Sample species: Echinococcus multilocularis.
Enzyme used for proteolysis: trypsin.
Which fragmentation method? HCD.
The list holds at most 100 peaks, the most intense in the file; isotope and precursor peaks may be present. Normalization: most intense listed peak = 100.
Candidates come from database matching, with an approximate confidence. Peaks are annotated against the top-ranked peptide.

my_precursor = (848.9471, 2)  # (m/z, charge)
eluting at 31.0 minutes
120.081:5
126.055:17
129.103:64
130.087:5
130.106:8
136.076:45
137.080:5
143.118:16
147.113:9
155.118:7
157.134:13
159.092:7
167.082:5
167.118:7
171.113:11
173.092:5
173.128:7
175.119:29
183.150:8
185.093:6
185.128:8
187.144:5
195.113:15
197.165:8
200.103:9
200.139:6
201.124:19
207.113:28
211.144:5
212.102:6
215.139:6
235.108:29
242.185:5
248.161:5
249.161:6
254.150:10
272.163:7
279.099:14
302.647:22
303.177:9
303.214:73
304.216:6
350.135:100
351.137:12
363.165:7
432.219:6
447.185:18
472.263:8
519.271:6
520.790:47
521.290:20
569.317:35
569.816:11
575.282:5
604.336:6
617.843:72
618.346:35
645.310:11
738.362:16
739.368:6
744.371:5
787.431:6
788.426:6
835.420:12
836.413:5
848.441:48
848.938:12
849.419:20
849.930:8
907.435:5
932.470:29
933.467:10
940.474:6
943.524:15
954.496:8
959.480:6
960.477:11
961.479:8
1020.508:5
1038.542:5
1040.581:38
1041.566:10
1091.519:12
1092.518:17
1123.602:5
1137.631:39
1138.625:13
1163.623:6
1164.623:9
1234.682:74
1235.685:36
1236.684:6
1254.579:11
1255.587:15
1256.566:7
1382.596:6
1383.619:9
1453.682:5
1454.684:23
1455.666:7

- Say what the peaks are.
  - y1 +R, 175.119
- y2 +K, 303.214
- y5 +VSD, 604.336
- y8 +PLE, 943.524
- y8 2+, 472.263
- y9 +P, 1040.581
- y9 2+, 520.790
- y10 +P, 1137.631
- y10 2+, 569.317
- y11 +P, 1234.682
- y11 2+, 617.843
- b2 +AY, 235.108
- b3 +D, 350.135
- a2, 207.113
- internal-PP-CO, 167.118
- internal-IP-CO, 183.150
- internal-PP, 195.113
- internal-IP, 211.144
- internal-YD, 279.099
- imm. Y, 136.076
- imm. Y M+1, 137.080
- y2 M+1, 304.216
- b3 M+1, 351.137
- y9 2+ M+1, 521.290
- y10 2+ M+1, 569.816
- y11 2+ M+1, 618.346
- y10 M+1, 1138.625
- y11 M+1, 1235.685
- y11 M+2, 1236.684

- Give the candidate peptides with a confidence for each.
  * AYDIPPPPLEVSDKR 0.99
Looks chimeric with: KIAQYMGDILEEQR (2+, m/z 847.44): b2 242.185, y2 303.177, y3 432.219, y6 787.431, b8 907.435, y8 959.480